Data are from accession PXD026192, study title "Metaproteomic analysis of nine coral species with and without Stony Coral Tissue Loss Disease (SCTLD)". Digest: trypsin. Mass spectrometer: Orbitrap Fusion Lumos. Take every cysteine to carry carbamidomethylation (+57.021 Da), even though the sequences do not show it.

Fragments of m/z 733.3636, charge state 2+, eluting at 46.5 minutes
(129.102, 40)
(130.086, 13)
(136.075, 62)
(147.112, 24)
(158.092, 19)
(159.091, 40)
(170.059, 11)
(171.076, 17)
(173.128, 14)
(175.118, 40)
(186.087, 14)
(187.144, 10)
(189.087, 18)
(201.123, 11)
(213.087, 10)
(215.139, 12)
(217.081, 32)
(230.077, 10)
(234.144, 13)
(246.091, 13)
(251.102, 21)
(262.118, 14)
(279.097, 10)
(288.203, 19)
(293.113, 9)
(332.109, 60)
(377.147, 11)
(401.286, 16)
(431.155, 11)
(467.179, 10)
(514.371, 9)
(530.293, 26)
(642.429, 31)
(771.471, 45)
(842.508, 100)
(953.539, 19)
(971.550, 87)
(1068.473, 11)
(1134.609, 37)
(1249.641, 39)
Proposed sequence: TDDYEAEQLIIR
Confidence: high
Modifications: none | Theoretical neutral mass: 1464.7096 Da | Precursor error: +2.1 ppm | Cleavages seen: 10 of 11 | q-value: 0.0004 | Observed mass: 1464.713 Da | Order taken from the database: T1-D2
Interpreted peaks:
Imm-Y	136.075
y1-NH3	158.092
y1	175.118
a2	189.087
b2	217.081
internal DY-CO	251.102
internal DY	279.097
y2	288.203
internal YE	293.113
b3	332.109
y3	401.286
y4	514.371
y5	642.429
y6	771.471
y7	842.508
y8-H2O	953.539
y8	971.550
y9	1134.609
y10	1249.641